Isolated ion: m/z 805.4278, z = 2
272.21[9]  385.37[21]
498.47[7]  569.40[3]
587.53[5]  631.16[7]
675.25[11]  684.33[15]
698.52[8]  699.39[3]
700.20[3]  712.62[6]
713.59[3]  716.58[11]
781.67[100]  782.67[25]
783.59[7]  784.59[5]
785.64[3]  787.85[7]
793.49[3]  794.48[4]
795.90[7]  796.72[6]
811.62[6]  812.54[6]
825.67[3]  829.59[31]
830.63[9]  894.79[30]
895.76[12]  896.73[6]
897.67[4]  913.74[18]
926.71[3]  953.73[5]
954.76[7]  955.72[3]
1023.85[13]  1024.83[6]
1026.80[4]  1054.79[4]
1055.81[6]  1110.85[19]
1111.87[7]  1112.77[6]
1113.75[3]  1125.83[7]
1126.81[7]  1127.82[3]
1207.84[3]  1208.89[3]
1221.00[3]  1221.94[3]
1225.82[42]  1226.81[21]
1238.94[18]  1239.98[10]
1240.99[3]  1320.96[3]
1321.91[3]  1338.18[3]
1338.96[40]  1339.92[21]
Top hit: GWQQSELPWLLPR (confidence 99%)
Modified residues: none; Molecular formula: C76H112N20O19; Mass error: -0.1 ppm; Intensity explained: 77%; Precursor neutral mass: 1608.841 Da; Order not shown by the fragments: G1-W2, P12-R13
Fragment assignments:
272.21[9](y2)  385.37[21](y3)
498.47[7](y4)  569.40[3](b5-H2O)
587.53[5](b5)  631.16[7](none)
675.25[11](y11-H2O²⁺)  684.33[15](y11²⁺)
698.52[8](b6-H2O)  699.39[3](none)
700.20[3](none)  712.62[6](none)
713.59[3](none)  716.58[11](b6)
781.67[100](y6)  782.67[25](y6 iso1)
783.59[7](none)  784.59[5](none)
785.64[3](none)  787.85[7](none)
793.49[3](none)  794.48[4](none)
795.90[7](none)  796.72[6](none)
811.62[6](b7-H2O)  812.54[6](none)
825.67[3](none)  829.59[31](b7)
830.63[9](b7 iso1)  894.79[30](y7)
895.76[12](y7 iso1)  896.73[6](none)
897.67[4](none)  913.74[18](none)
926.71[3](b8)  953.73[5](none)
954.76[7](none)  955.72[3](none)
1023.85[13](y8)  1024.83[6](y8 iso1)
1026.80[4](none)  1054.79[4](none)
1055.81[6](none)  1110.85[19](y9)
1111.87[7](y9 iso1)  1112.77[6](b9)
1113.75[3](b9 iso1)  1125.83[7](none)
1126.81[7](none)  1127.82[3](none)
1207.84[3](b10-H2O)  1208.89[3](b10-NH3)
1221.00[3](none)  1221.94[3](y10-NH3)
1225.82[42](b10)  1226.81[21](b10 iso1)
1238.94[18](y10)  1239.98[10](y10 iso1)
1240.99[3](none)  1320.96[3](b11-H2O)
1321.91[3](none)  1338.18[3](none)
1338.96[40](b11)  1339.92[21](b11 iso1)

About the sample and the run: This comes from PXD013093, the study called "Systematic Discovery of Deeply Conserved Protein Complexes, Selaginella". Source species: Selaginella moellendorffii. Conditions of this sample: run type: fraction series; material: green tissue; extract: native protein extract, size exclusion chromatography; fraction: SEC fraction 06. The digestion used trypsin. These spectra were measured on Orbitrap Fusion Lumos. Fragment masses are of low resolution, good to about 0.5 m/z.